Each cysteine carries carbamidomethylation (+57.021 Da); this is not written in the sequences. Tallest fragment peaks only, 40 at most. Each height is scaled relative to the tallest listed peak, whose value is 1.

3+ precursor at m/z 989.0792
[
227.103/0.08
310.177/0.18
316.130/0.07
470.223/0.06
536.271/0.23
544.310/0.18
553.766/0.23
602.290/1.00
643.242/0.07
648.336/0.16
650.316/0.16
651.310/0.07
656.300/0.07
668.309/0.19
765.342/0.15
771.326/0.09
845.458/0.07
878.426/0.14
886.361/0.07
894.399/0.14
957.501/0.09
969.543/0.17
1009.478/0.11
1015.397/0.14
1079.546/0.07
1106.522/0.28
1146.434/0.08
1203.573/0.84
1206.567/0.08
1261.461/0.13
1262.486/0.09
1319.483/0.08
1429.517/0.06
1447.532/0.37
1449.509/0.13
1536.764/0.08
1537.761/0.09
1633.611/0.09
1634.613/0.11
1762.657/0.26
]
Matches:
  KPEDWDDEMDGEWEPPMIDNPEYK (99%)
Modifications: none; Chemical formula: C130H181N29O47S2; Monoisotopic mass: 2964.2106 Da; Mass error: +1.7 ppm; Backbone bonds with an ion: 17 of 23; Observed mass: 2964.216 Da; Residues whose order the peaks leave open: K1-D4, G11-E12, P21-E22, Y23-K24
What each peak is:
y10(2+): 602.290
y10: 1203.573
b12: 1447.532
y9: 1106.522
b14: 1762.657
y4: 536.271
y9(2+): 553.766
PPMIDN internal: 668.309
y2: 310.177
y5: 650.316
y6: 765.342
y7: 878.426
b8: 1015.397
b10: 1261.461
b13 isotope: 1634.613
y8: 1009.478
b6: 771.326
b13: 1633.611
b4-17(2+): 227.103
b9: 1146.434
EW internal: 316.130
b7: 886.361
b5: 656.300
b4: 470.223
b12-18: 1429.517

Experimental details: Apparently 1 µg total protein injected on a Q Exactive with a 12 cm column at room temperature; acetic acid may have been used in extraction. Protein digestion was performed with trypsin. The fragmentation method was HCD.